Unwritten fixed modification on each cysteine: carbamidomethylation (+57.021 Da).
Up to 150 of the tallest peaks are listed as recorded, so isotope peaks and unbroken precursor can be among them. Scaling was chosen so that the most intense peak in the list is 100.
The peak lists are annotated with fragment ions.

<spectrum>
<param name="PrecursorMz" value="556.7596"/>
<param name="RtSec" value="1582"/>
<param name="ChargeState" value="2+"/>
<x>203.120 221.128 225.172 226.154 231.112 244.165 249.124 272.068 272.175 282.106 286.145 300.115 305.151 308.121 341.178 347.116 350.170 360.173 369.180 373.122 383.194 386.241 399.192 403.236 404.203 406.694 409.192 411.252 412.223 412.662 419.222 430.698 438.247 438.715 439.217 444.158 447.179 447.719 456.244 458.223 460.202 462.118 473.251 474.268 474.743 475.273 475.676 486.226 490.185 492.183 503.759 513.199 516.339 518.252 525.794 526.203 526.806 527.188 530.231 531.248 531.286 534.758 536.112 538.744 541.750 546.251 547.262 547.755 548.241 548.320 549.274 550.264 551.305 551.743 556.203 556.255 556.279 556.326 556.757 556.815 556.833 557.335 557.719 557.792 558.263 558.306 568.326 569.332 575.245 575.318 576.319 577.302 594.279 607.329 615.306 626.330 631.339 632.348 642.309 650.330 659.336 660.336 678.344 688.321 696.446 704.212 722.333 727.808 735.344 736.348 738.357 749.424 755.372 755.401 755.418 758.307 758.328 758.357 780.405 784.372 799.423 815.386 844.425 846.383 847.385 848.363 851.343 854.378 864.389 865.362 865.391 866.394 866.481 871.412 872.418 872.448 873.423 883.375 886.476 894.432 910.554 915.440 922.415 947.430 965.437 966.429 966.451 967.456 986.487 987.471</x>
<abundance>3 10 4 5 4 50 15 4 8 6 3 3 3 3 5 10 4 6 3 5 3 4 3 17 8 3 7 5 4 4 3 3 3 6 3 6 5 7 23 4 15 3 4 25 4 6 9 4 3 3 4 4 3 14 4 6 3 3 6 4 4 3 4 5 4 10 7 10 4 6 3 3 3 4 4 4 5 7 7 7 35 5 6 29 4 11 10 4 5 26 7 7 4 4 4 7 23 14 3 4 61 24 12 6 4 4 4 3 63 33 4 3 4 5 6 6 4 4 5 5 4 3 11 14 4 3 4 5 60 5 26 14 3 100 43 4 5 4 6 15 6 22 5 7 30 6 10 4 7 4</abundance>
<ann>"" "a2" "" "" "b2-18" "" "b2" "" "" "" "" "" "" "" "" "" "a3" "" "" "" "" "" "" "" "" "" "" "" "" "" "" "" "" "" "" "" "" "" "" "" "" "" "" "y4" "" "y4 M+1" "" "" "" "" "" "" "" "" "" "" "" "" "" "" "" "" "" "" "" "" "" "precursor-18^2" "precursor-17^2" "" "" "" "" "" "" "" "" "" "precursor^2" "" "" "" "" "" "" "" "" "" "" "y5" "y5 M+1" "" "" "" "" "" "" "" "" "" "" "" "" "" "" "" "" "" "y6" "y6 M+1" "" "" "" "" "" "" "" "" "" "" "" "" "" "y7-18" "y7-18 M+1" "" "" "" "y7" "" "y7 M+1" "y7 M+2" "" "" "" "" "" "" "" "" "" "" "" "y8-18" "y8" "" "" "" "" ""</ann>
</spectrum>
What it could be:
1. FTECTALDR 0.99
Share of listed intensity explained: 26%; Backbone bonds with an ion: 5 of 8; Order not fixed by the main ion series: A6-R9

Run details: The material is from Adineta vaga. Sample conditions: material: whole animal soluble protein extract. Protease for the digest: trypsin. The mass spectrometer was timsTOF Pro.